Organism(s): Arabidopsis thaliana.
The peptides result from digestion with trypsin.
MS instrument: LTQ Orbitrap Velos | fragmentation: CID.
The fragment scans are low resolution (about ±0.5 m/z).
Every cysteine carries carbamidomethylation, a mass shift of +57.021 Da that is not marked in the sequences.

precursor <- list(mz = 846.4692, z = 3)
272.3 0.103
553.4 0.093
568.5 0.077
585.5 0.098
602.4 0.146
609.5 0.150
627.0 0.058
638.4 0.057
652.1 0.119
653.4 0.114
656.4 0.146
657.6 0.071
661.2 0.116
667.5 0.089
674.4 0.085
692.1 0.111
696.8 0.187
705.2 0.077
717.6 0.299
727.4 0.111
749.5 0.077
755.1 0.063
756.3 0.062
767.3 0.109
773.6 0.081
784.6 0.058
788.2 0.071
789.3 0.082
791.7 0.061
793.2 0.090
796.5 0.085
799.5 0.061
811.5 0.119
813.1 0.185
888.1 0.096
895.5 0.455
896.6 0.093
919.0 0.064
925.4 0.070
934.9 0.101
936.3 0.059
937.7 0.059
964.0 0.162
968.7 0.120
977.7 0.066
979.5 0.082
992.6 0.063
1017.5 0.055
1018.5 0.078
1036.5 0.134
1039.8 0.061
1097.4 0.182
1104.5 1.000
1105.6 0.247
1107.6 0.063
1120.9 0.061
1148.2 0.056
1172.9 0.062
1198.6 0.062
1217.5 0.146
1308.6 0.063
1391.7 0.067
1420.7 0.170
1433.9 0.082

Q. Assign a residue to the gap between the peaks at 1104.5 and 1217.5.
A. The difference is 113.0, which corresponds to leucine or isoleucine (L/I), residue mass 113.1.

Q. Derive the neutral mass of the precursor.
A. 2536.386 Da, obtained as 3 × (m/z − 1.00728).

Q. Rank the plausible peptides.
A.
  NKPVDIEVPQTVLPDTVFEAVVK (0.99)

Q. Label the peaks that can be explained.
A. b11-H2O++ at 602.4; y11++ at 609.5; b12++ at 661.2; b6+ at 667.5; y6-H2O+ at 674.4; y6+ at 692.1; b13++ at 717.6; y14++ at 773.6; b7+ at 796.5; y15-H2O++ at 813.1; b8+ at 895.5; b8+ iso1 at 896.6; y17++ at 936.3; b20++ at 1097.4; y10+ at 1104.5; y10+ iso1 at 1105.6; y21++ at 1148.2; y11+ at 1217.5; b13+ at 1433.9

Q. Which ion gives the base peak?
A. Ion: y10+. m/z: 1104.5. Corresponds to the last 10 residues (PDTVFEAVVK), charge 1+.